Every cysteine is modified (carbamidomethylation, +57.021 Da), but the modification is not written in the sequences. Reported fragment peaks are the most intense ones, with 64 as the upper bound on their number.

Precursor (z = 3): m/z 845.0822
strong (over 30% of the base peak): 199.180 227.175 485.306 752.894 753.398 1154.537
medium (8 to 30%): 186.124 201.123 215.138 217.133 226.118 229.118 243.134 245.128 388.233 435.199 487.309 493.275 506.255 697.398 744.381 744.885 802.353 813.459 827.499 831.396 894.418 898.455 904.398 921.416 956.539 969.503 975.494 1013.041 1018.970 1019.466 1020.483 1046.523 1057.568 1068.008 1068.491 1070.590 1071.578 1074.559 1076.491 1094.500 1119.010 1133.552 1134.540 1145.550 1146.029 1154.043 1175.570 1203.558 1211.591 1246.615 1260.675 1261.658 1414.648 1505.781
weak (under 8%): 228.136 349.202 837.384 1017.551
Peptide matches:
  LLATVDLEHQAEEDAEYLAFQK [probable]
Mods: none
Theoretical neutral mass: 2532.2384 Da
Bond coverage: 6 of 21
Taxon: Cricetulus griseus
Observed mass: 2532.225 Da
Stretches of unproven order: A3-T4, V5-L7, E8-D14, E16-L18, A19-K22
Fragment assignments: a2 199.180; b2 227.175; y4 493.275; y7 898.455; y15++ 904.398; y8 969.503; y18++ 1068.008; y20++ 1154.043; y20++ isotope 1154.537

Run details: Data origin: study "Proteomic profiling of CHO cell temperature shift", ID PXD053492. The sample under study is from Cricetulus griseus. Sample conditions: strain: CHO-K1 (monoclonal antibody producing); material: cells; medium: SFM-II; treatment: temperature shift to 31 °C. Peptides were produced with trypsin as the protease. Spectra were acquired by HCD fragmentation; the instrument was Orbitrap Eclipse.